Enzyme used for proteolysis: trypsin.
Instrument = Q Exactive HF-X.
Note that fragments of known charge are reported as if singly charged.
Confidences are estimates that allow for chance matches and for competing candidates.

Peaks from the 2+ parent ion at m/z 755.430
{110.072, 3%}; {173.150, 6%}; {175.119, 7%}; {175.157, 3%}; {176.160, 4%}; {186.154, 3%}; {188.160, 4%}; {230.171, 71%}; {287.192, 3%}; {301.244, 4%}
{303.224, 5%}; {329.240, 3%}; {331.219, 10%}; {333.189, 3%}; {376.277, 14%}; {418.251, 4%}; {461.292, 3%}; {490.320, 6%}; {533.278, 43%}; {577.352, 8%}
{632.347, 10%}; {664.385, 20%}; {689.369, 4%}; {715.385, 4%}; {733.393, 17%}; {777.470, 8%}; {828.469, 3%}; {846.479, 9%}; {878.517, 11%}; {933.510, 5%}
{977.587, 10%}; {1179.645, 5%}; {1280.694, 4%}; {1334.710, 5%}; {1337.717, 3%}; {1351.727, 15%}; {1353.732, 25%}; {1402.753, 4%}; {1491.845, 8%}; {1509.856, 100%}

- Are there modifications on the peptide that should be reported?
  Yes - a TMT 6/10/11-plex tag on the N-terminus and a TMT 6/10/11-plex tag on K10.

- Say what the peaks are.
  cleaved tag 230.171, a1 303.224, b1 331.219, y1 376.277, b2 418.251, y2 490.320, b3 533.278, y3 577.352, b4 632.347, y4 664.385, b5-H2O 715.385, b5 733.393, y5 777.470, b6-H2O 828.469, b6 846.479, y6 878.517, b7 933.510, y7 977.587, y9 1179.645, precursor 1509.856

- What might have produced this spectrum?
  [+229.1629]-TSDVTISSNK[+229.1629] (0.99)